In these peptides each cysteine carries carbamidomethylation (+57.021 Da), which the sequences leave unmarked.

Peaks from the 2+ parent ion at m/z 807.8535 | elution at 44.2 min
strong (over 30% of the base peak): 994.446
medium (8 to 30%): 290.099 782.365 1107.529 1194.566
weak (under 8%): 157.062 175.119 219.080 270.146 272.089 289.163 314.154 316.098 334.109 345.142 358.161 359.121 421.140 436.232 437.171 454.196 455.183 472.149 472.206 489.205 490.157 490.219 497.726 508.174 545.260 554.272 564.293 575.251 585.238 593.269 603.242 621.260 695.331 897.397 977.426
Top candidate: SSDMSLPDSMGAFNR, near certain, 99%
Monoisotopic mass: 1613.6814 Da
Precursor mass error: +6.8 ppm
Explained intensity: 84%
Bond coverage: 11 of 14
Protein match: Transmembrane protein 255A (TMEM255A, Q5JRV8)
Position in protein: 10-24
Taxon: Homo sapiens
Residues whose order the peaks leave open: S1-D3, G11-A12
Peak assignments: 994.45 (y9), 782.37 (y7), 290.10 (b3), 1194.57 (y11), 1107.53 (y10), 272.09 (b3-18), 564.29 (y5), 490.16 (b5-18), 603.24 (b6-18), 508.17 (b5), 977.43 (y9-17), 316.10 (SDM-18 internal), 497.73 (y9(2+)), 897.40 (y8), 695.33 (y6), 621.26 (b6), 421.14 (b4), 334.11 (SDM internal), 219.08 (MS internal), 436.23 (y3), 554.27 (y10(2+)), 545.26 (y10-18(2+)), 175.12 (y1), 157.06 (b2-18), 289.16 (y2)

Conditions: Biological source: Homo sapiens. The digestion used trypsin. Fragmentation mode: HCD.